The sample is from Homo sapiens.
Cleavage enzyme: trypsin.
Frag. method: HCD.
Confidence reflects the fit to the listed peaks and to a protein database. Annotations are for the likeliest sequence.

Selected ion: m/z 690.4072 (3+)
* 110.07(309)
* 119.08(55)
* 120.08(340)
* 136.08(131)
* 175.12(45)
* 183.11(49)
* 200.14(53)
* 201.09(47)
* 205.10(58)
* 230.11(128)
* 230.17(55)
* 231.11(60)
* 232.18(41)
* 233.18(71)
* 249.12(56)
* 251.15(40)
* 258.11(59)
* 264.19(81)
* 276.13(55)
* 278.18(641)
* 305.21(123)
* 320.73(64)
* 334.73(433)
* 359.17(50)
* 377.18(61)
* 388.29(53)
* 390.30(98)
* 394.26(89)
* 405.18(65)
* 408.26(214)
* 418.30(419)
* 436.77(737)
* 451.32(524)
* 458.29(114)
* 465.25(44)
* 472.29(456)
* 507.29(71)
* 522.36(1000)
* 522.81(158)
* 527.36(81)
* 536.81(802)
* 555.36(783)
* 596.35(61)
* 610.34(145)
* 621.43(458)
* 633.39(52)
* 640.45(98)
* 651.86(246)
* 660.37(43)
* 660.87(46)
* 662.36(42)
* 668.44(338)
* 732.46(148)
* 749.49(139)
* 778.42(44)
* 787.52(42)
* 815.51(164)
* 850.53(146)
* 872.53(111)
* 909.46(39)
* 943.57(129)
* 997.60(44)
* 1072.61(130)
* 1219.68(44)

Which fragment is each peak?
- y1, 451.32
- y2, 522.36
- y3, 621.43
- y4, 749.49
- y5, 850.53
- y6, 997.60
- b1, 418.30
- b2, 555.36
- b2++, 278.18
- b3, 668.44
- b3++, 334.73
- b4, 815.51
- b4++, 408.26
- b5, 872.53
- b5++, 436.77
- b6, 943.57
- b6++, 472.29
- b7, 1072.61
- b7++, 536.81
- b8, 1219.68
- b8++, 610.34
- b9++, 660.87
- y4-NH3, 732.46
- b9-H2O++, 651.86
- a1, 390.30
- a2, 527.36
- a3, 640.45
- a4, 787.52
- internal AE, 201.09
- internal FG, 205.10
- internal TQ, 230.11
- internal FT-H2O, 231.11
- internal FT, 249.12
- internal HL, 251.15
- internal GAE, 258.11
- internal FGA, 276.13
- internal FTQ-H2O, 359.17
- internal FTQ, 377.18
- internal FGAE, 405.18
- imm H, 110.07
- imm F, 120.08
- intact tag, 305.21

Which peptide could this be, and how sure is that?
(tmtpro)-IHLFGAEFTQVAK(tmtpro), 0.99

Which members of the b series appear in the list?
b1, b2, b3, b4, b5, b6, b7, b8 and b9.

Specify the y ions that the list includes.
y1, y2, y3, y4, y5 and y6.

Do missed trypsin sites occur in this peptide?
Zero missed sites.